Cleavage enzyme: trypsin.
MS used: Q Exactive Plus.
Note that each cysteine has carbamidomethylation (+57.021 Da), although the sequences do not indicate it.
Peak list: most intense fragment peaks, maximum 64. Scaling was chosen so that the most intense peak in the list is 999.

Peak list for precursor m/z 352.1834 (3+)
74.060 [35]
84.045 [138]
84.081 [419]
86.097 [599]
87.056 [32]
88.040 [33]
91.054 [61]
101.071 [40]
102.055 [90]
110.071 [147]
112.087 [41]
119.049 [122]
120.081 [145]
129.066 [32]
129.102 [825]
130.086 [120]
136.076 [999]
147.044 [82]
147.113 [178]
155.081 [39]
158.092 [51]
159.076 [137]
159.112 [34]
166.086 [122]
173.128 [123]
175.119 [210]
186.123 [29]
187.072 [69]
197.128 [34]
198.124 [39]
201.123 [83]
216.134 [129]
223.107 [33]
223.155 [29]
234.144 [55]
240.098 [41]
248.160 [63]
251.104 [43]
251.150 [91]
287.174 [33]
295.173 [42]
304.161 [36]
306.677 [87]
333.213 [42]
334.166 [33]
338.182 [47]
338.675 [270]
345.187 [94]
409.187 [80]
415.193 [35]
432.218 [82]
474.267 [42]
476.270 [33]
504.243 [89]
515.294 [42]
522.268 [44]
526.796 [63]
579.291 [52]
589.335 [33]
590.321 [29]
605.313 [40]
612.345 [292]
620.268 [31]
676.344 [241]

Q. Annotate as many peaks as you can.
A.
175.119 y1
409.187 y3
522.268 y4
579.291 y5
676.344 y6
338.675 y6^2
251.104 b2
158.092 y1-NH3
345.187 y3-CH4SO
515.294 y5-CH4SO
612.345 y6-CH4SO
306.677 y6-CH4SO^2
223.107 a2
84.081 immonium K-NH3
86.097 immonium L/I
112.087 immonium R-NH3
136.076 immonium Y

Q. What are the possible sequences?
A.
  YSKPGLSM(ox)R (prob. 0.99)

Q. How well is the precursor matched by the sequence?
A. The calculated value is m/z 352.1832, and the resulting error is +0.6 ppm.

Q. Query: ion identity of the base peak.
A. m/z 136.076 is identified as immonium Y, representing the immonium ion of tyrosine.